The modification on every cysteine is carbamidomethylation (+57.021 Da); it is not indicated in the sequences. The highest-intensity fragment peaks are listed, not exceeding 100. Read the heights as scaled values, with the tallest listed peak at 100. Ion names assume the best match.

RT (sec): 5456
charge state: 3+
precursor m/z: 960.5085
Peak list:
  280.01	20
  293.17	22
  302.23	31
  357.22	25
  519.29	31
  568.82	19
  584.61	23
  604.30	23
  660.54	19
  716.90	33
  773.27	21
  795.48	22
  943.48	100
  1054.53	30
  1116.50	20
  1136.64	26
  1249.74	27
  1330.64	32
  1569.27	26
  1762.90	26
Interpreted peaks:
m/z 357.22: b2
m/z 519.29: b8++
m/z 568.82: b9++
m/z 604.30: y5
m/z 716.90: b12-H2O++
m/z 795.48: b6
m/z 943.48: y8
m/z 1054.53: y9-NH3
m/z 1136.64: b9
m/z 1249.74: b10
m/z 1330.64: y11
Putative peptide: K(lac)RPLLDNQVINSVCVQPELQNNTK (prob. 35%); something unlisted (prob. 65%)
Measured neutral mass: 2878.504 Da

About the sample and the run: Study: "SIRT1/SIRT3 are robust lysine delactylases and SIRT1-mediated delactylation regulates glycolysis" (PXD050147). Species sampled: Homo sapiens. Conditions of this sample: strain: HepG2; material: cells; health: hepatoblastoma; genotype: wild type; extract: lysine lactylation peptide enrichment (pan anti-Kla). Protease for the digest: trypsin. Fragmentation by HCD; spectra measured on Q Exactive HF.